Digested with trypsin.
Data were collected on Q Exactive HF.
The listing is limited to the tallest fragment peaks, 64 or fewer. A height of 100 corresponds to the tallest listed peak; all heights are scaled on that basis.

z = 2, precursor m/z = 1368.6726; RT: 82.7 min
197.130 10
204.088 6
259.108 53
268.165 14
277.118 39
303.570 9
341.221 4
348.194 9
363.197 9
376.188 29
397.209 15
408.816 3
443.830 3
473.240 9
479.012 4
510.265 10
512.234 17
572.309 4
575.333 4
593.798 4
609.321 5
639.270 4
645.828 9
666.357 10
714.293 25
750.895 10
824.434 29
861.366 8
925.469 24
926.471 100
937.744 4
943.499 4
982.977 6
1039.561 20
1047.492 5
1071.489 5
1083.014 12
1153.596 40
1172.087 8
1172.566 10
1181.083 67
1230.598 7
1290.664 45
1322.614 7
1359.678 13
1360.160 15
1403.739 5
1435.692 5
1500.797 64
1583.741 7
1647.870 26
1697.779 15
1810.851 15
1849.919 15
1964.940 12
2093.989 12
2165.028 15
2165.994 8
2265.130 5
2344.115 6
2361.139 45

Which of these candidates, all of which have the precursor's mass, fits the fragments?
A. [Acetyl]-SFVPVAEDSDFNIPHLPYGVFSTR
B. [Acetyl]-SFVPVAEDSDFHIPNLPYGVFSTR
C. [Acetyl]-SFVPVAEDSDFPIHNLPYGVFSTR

[Acetyl]-SFVPVAEDSDFPIHNLPYGVFSTR, candidate C. b and y ions matched: 26 for A, 28 for B and 30 for C.

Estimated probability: 99%
Annotation:
  197.130 VP internal
  259.108 b2-H2O+
  268.165 PVA internal
  277.118 b2+
  348.194 a3+
  363.197 y3+
  376.188 b3+
  397.209 PVAE internal
  473.240 b4+
  510.265 y4+
  512.234 PVAED internal
  572.309 b5+
  575.333 PIHNL internal
  666.357 y6+
  750.895 y13++
  824.434 y14++
  925.469 y16++
  926.471 y8+
  982.977 y17++
  1039.561 y9+
  1047.492 y18++
  1083.014 y19++
  1153.596 y10+
  1172.087 y21-H2O++
  1172.566 y21-NH3++
  1181.083 y21++
  1230.598 y22++
  1290.664 y11+
  1359.678 p-H2O++
  1360.160 p-NH3++
  1403.739 y12+
  1500.797 y13+
  1583.741 b14+
  1647.870 y14+
  1697.779 b15+
  1810.851 b16+
  1849.919 y16+
  1964.940 y17+
  2093.989 y18+
  2165.028 y19+
  2344.115 y21-NH3+
  2361.139 y21+